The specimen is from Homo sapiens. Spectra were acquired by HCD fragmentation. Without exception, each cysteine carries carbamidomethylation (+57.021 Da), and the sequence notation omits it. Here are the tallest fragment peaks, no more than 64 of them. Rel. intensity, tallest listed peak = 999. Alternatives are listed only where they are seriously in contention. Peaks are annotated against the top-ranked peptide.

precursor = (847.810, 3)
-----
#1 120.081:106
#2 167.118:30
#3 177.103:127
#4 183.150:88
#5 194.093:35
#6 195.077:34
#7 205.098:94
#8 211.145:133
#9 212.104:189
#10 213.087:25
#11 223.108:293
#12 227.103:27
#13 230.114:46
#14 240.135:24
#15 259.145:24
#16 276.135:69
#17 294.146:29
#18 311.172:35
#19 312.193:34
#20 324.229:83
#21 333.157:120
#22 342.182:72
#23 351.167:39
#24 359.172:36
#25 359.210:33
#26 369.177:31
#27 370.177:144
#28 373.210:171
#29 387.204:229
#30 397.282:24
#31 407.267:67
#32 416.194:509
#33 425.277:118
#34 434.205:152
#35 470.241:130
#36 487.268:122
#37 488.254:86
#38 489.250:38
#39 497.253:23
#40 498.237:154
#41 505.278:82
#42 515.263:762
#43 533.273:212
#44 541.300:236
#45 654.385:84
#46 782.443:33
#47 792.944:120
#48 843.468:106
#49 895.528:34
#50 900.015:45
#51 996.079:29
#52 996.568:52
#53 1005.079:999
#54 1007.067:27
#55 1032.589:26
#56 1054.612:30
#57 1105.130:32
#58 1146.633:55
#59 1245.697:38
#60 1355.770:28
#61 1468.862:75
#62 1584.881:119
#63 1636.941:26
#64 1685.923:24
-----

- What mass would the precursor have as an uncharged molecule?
  The value is 2540.408 Da, the product of (m/z − 1.00728) and 3.

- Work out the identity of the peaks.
  immonium F at 120.081 | a_2+ at 177.103 | internal PL-CO at 183.150 | b_2+ at 205.098 | internal PL at 211.145 | internal QT-H2O at 212.104 | internal PE at 227.103 | internal QT at 230.114 | internal FQ at 276.135 | internal ITP at 312.193 | internal PLI at 324.229 | b_3+ at 333.157 | y_3+ at 373.210 | b_4-H2O+ at 416.194 | internal PLIT at 425.277 | b_4+ at 434.205 | a_5+ at 505.278 | b_5-H2O+ at 515.263 | b_5+ at 533.273 | y_5+ at 541.300 | y_6+ at 654.385 | y_7+ at 782.443 | y_14++ at 792.944 | y_15++ at 843.468 | y_8+ at 895.528 | y_16++ at 900.015 | y_18-H2O++ at 996.079 | y_18-NH3++ at 996.568 | y_18++ at 1005.079 | y_9+ at 1032.589 | y_20++ at 1105.130 | y_10+ at 1146.633 | y_11+ at 1245.697 | y_14+ at 1584.881 | y_15+ at 1685.923

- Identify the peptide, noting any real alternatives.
  GFQTVPLITPLEVNHLQLPAPEK (prob. 99%)

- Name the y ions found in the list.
  y3, y5, y6, y7, y8, y9, y10, y11, y14, y15, y16, y18 and y20.

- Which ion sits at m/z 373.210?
  Identity of m/z 373.210: y_3+ - the last 3 residues (PEK), charge 1+.

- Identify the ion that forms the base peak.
  The identity of the m/z 1005.079 peak is y_18++: the last 18 residues (PLITPLEVNHLQLPAPEK), charge 2+.

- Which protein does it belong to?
  Neuronal vesicle trafficking-associated protein 2 (NSG2, Q9Y328), residues 21 to 43.